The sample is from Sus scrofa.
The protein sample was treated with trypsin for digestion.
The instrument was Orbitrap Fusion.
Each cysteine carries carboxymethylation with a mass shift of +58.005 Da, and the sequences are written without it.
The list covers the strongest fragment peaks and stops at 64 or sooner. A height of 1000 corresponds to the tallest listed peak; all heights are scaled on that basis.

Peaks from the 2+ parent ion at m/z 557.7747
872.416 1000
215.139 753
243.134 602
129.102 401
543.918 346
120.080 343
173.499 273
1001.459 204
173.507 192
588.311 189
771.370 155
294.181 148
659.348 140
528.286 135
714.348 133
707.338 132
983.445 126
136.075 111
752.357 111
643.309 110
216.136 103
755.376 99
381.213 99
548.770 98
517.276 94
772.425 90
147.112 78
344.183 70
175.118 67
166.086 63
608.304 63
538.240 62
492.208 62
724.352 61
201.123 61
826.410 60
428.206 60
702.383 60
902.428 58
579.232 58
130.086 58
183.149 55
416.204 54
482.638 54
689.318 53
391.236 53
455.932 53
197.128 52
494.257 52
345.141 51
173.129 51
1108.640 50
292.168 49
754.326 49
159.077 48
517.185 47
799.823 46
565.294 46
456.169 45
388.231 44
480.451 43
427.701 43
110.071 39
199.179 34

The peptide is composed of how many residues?
10 residues in total.

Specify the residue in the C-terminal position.
Phenylalanine (F).

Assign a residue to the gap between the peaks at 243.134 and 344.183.
The separation is 101.049, consistent with threonine (T) at residue mass 101.048.

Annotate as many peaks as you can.
| m/z | ion |
|---|---|
| 872.42 | y8 |
| 215.14 | a2 |
| 243.13 | b2 |
| 120.08 | imm(F) |
| 1001.46 | y9 |
| 771.37 | y7 |
| 294.18 | y2 |
| 528.29 | y4 |
| 714.35 | y6 |
| 983.45 | y9-H2O |
| 643.31 | y5 |
| 216.14 | int(SK) |
| 381.21 | y3 |
| 548.77 | parent-H2O++ |
| 344.18 | b3 |
| 166.09 | y1 |
| 345.14 | int(TGAD) |
| 159.08 | int(TG) |
| 427.70 | y8-H2O++ |

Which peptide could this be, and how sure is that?
IETGADFSKF
Confidence: 99%

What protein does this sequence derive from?
Titin (A0A480SN35), residues 13027 to 13036; the same sequence is also encoded elsewhere (other genes: 19).